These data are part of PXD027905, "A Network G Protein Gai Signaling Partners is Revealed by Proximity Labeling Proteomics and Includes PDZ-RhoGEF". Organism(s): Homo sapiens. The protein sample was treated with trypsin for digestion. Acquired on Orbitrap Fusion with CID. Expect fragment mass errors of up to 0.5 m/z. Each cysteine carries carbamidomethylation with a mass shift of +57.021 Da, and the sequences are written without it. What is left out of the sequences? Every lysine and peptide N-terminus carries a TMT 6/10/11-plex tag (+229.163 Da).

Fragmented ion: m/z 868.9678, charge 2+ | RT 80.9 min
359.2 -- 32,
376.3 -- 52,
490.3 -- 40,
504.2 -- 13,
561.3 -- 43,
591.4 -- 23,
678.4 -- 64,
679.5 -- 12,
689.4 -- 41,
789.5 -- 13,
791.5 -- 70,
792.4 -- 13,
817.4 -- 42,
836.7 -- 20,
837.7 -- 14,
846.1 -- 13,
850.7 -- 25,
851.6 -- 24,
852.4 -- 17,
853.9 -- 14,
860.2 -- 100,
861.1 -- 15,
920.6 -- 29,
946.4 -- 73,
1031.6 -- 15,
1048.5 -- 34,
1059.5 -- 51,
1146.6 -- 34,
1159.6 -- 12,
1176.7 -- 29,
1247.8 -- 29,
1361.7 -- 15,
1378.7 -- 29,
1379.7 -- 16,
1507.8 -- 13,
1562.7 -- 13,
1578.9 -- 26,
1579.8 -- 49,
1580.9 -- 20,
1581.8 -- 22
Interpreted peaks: 376.3: y1; 504.2: y2; 591.4: y3; 678.4: y4; 791.5: y5; 920.6: y6; 1048.5: y7; 1176.7: y8; 1247.8: y9; 1378.7: y10; 359.2: b1; 490.3: b2; 561.3: b3; 689.4: b4; 817.4: b5; 946.4: b6; 1059.5: b7; 1146.6: b8; 1361.7: b10; 1159.6: y8-NH3; 1031.6: y7-NH3 or a7; 860.2: parent-H2O++; 679.5: y4 iso1; 792.4: y5 iso1; 1379.7: y10 iso1
Peptide candidates: {"EMAQQELSSQK": "secure"}
Molecular formula: C67[13C]8H127N17[15N]2O25S | Error: +1.7 ppm | Intensity explained: 75% | Species: Homo sapiens | Order taken from the database: none